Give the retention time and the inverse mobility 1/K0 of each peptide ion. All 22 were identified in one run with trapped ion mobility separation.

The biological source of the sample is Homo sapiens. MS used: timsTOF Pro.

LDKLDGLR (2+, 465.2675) RT 29.5 min; 1/K0 = 0.844
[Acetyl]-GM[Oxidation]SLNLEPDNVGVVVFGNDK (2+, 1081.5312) RT 68.1 min; 1/K0 = 1.251
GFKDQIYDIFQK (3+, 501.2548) RT 67.5 min; 1/K0 = 0.768
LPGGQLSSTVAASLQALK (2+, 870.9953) RT 82.2 min; 1/K0 = 1.127
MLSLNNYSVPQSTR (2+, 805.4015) RT 54.5 min; 1/K0 = 1.085
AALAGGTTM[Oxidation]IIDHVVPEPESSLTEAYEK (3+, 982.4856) RT 75.2 min; 1/K0 = 1.129
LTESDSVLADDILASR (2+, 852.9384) RT 70.9 min; 1/K0 = 1.087
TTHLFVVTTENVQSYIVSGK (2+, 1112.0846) RT 71.7 min; 1/K0 = 1.269
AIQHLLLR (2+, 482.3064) RT 36.3 min; 1/K0 = 0.874
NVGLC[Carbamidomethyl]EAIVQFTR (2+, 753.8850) RT 76.0 min; 1/K0 = 1.017
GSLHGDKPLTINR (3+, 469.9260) RT 23.4 min; 1/K0 = 0.779
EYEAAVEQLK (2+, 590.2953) RT 40.0 min; 1/K0 = 0.907
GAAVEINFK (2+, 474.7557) RT 44.1 min; 1/K0 = 0.817
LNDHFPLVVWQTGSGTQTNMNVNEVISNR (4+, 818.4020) RT 82.2 min; 1/K0 = 1.003
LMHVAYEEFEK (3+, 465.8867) RT 46.0 min; 1/K0 = 0.784
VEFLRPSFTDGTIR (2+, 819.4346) RT 60.7 min; 1/K0 = 1.082
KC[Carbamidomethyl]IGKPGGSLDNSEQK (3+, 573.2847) RT 16.0 min; 1/K0 = 0.869
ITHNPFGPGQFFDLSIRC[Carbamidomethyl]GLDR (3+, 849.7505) RT 77.4 min; 1/K0 = 1.003
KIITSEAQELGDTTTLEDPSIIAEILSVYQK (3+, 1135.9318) RT 104.1 min; 1/K0 = 1.140
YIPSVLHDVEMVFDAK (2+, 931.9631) RT 92.4 min; 1/K0 = 1.212
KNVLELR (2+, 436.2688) RT 27.0 min; 1/K0 = 0.819
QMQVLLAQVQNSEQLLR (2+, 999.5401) RT 81.4 min; 1/K0 = 1.185